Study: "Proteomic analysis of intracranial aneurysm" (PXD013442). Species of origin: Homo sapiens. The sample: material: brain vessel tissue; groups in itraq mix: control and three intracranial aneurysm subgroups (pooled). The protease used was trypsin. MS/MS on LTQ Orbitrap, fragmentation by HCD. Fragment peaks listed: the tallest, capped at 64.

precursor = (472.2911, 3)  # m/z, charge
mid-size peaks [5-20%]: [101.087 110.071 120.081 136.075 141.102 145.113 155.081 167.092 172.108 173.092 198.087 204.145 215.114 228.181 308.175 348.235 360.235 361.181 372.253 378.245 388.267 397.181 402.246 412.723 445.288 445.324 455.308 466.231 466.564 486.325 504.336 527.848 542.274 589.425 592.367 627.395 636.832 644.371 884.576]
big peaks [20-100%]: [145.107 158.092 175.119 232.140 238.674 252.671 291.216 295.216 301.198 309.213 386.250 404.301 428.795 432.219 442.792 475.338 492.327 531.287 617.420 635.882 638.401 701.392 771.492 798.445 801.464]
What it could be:
1. [iTRAQ4plex]-SK[iTRAQ4plex]LPGIVAEGR	high
Formula: C57[13C]6H111N17[15N]2O17
Calculated mass: 1413.8547 Da
From protein: Antithrombin-III (SERPINC1, P01008)
Residues: 381-391
Measured neutral mass: 1413.851 Da
Residues whose order the peaks leave open: none
Fragment matches: 175.119 y1, 361.181 y3, 432.219 y4, 531.287 y5, 644.371 y6, 701.392 y7, 798.445 y8, 232.140 b1, 504.336 b2, 252.671 b2++, 617.420 b3, 309.213 b3++, 771.492 b5, 386.250 b5++, 884.576 b6, 442.792 b6++, 492.327 b7++, 527.848 b8++, 592.367 b9++, 158.092 y1-NH3, 215.114 y2-NH3, 486.325 b2-H2O, 204.145 a1, 589.425 a3, 155.081 internal PG, 145.107 tag ion